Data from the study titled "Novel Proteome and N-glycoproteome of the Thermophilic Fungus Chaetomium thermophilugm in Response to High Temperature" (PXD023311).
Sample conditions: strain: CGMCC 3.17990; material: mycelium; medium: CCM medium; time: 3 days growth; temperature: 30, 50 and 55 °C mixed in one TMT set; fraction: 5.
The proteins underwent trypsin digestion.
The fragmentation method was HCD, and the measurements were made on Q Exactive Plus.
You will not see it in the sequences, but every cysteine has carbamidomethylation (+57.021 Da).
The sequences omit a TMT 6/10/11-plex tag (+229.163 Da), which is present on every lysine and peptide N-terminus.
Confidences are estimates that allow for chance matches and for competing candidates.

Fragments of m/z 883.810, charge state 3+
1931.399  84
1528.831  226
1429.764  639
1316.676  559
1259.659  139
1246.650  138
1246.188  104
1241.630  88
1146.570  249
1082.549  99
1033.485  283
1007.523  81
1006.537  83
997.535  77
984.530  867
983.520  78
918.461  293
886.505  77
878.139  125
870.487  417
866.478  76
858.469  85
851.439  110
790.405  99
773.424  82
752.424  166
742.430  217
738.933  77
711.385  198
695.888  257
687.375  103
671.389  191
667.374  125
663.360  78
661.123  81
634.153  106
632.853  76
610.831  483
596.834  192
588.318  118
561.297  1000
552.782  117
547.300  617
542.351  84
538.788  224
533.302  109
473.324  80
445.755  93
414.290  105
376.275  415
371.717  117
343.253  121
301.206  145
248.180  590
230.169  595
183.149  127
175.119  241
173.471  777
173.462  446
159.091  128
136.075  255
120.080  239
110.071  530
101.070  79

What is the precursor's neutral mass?
2648.408 Da; that is (m/z − 1.00728) times 3.

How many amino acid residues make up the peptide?
Peptide length = 22 residues.

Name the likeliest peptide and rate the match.
ALQEAQNHVLGLIN[Deamidated]QQESLASR
Estimated probability: 99%

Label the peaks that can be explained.
- 561.297: b8(2+)
- 984.530: b7
- 1429.764: y13
- 230.169: whole tag
- 1316.676: y12
- 110.071: H immonium
- 610.831: b9(2+)
- 870.487: b6
- 918.461: y8
- 1033.485: y9
- 695.888: b11(2+)
- 1146.570: y10
- 175.119: y1
- 1528.831: y14
- 742.430: b5
- 671.389: b4
- 752.424: b12(2+)
- 301.206: b1
- 1259.659: y11
- 667.374: b10(2+)
- 878.139: precursor-17(3+)
- 552.782: b8-17(2+)
- 533.302: y5
- 414.290: b2
- 687.375: b11-17(2+)
- 790.405: y7
- 1241.630: y11-18
- 542.351: b3
- 101.070: Q immonium
- 866.478: b14(2+)

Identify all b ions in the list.
b1, b2, b3, b4, b5, b6, b7, b8, b9, b10, b11, b12 and b14.